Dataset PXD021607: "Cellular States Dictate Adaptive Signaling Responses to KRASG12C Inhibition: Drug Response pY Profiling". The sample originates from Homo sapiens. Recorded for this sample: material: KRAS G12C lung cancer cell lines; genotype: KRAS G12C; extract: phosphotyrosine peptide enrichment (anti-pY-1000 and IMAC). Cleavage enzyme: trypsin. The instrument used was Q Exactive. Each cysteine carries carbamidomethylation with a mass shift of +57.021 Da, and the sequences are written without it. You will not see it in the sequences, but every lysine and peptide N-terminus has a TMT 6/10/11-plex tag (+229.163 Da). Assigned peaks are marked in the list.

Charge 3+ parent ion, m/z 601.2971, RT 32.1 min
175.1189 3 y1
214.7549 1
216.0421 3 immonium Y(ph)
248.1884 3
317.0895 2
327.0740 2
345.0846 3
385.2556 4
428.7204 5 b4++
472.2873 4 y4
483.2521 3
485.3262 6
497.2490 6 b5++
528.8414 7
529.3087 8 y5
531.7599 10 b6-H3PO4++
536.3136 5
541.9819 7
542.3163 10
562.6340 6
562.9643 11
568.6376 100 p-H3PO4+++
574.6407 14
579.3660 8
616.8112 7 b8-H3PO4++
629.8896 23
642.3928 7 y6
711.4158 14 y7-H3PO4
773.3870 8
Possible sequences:
  NRLY(ph)HS(ph)LGPVTR (0.99)
PTMs: phosphorylation on Y4 and phosphorylation on S6 | Calculated mass: 1800.8640 Da | Bonds covered: 6 of 11 | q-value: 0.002 | Protein: Ras-specific guanine nucleotide-releasing factor RalGPS2 (RALGPS2, Q86X27) | Location: 417-428 | Species: Homo sapiens | Precursor neutral mass: 1800.869 Da